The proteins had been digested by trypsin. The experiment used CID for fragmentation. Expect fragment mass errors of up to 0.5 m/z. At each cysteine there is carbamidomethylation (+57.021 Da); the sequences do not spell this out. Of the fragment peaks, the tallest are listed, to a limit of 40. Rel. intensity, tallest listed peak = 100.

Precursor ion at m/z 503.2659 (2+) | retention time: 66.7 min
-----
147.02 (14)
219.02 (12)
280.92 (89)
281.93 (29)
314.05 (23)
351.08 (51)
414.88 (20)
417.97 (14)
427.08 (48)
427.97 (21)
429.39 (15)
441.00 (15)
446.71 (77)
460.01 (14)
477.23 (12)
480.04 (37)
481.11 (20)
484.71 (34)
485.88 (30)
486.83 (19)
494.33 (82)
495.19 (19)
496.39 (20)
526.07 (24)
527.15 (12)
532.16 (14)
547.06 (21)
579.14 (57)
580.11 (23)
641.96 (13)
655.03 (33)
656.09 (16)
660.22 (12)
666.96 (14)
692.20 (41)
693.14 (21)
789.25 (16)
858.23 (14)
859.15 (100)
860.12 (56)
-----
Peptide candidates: {"[Acetyl]-AAEIVEGFK": "99%"}
Modifications: acetylation on the N-terminus
Monoisotopic mass: 1004.5179 Da
Backbone bonds with an ion: 6 of 8
Peaks accounted for: 859.15 [b8] | 494.33 [prec-H2O^2] | 446.71 [y8^2] | 579.14 [y5] | 860.12 [b8 13C] | 351.08 [y3] | 427.08 [b4] | 692.20 [y6] | 480.04 [y4] | 655.03 [b6] | 526.07 [b5] | 314.05 [b3] | 580.11 [y5 13C] | 693.14 [y6 13C] | 656.09 [b6 13C] | 147.02 [y1]